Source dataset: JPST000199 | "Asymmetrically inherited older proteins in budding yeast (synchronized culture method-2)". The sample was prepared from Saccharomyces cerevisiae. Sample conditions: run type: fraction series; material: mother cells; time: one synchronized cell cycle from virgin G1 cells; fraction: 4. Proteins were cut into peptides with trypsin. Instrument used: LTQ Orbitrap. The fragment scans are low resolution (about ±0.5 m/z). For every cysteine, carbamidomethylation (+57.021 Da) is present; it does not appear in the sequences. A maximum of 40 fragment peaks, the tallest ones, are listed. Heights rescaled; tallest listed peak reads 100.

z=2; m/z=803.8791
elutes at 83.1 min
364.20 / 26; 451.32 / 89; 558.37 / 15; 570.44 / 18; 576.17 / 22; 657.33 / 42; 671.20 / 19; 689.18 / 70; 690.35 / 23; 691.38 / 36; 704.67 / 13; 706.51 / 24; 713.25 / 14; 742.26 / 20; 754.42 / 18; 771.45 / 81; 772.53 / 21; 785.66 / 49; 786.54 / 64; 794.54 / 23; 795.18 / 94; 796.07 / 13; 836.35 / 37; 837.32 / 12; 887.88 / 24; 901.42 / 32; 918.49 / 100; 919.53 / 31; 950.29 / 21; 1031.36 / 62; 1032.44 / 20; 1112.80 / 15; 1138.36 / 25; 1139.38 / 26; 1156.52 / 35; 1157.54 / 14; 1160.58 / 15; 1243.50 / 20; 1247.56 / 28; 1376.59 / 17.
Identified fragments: 570.44 = y5; 657.33 = y6 +S; 771.45 = y7 +N; 918.49 = y8 +F; 1031.36 = y9 +I; 1160.58 = y10 +E; 1247.56 = y11 +S; 1376.59 = y12 +E; 576.17 = b5; 689.18 = b6 +I; 836.35 = b7 +F; 950.29 = b8 +N; 558.37 = b5-18; 671.20 = b6-18; 795.18 = precursor-18(2+); 690.35 = b6 13C; 772.53 = y7 13C; 837.32 = b7 13C; 919.53 = y8 13C; 1032.44 = y9 13C
First choice: MVESEIFNSLSCGK(+6), 99%
PTMs: a heavy SILAC label on K14; Mass error: -2.3 ppm; Backbone bonds with an ion: 8 of 13; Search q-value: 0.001; Observed mass: 1605.744 Da; Residues whose order the peaks leave open: M1-V2, L10-K14